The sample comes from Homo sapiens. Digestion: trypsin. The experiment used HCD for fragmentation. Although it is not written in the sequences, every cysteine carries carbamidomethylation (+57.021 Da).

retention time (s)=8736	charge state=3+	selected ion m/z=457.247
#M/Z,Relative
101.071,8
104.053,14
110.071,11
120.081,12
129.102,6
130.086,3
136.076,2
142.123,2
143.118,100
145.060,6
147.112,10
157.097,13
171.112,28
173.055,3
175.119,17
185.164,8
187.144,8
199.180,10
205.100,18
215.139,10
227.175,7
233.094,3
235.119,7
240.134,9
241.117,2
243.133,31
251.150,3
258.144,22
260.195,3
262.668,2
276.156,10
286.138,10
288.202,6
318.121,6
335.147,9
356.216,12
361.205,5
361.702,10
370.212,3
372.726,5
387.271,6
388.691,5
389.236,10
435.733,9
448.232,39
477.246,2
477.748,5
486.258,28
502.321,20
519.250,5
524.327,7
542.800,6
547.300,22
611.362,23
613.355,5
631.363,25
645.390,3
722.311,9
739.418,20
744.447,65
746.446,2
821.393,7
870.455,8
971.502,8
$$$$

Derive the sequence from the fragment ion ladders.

In neutral form, the 3+ precursor at m/z 457.247 has a mass of 1368.719 Da.

The y series is read from the C-terminus and starts from water plus a proton (19.018):
y1 175.119: +156.101 = R
y2 288.202: +113.083 = L/I
y3 387.271: +99.069 = V
y4 524.327: +137.056 = H
y5 611.362: +87.035 = S
y6 739.418: +128.056 = Q
y7 870.455: +131.037 = M
y8 971.502: +101.047 = T
Remainder from the last y ion to MH+: 398.22 = a stretch of undetermined residues

b fragments, read from the N-terminus, starting with one proton (1.007):
b2 173.055: +172.048 = tentatively D + G, order unknown
b3 286.138: +113.083 = L/I

From b 286.138, y 971.502 and the neutral mass: 113.09 = L/I

From these steps alone: [172.048 Da]LLTMQSHVLR. L = Leu or Ile.

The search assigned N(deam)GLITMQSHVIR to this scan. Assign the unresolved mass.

N(deam)G accounts for the 172.048 gap (calc. 172.048).
Total: 1368.718 Da calculated, 1368.719 Da from the precursor.

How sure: very strong
Assignments:
175.119	y1
288.202	y2
387.271	y3
524.327	y4
262.668	y4(2+)
611.362	y5
739.418	y6
370.212	y6(2+)
870.455	y7
435.733	y7(2+)
971.502	y8
486.258	y8(2+)
542.800	y9(2+)
173.055	b2
286.138	b3
361.205	y6-H2O(2+)
361.702	y6-NH3(2+)
477.246	y8-H2O(2+)
477.748	y8-NH3(2+)
145.060	a2
258.144	a3
101.071	imm Q
104.053	imm M
110.071	imm H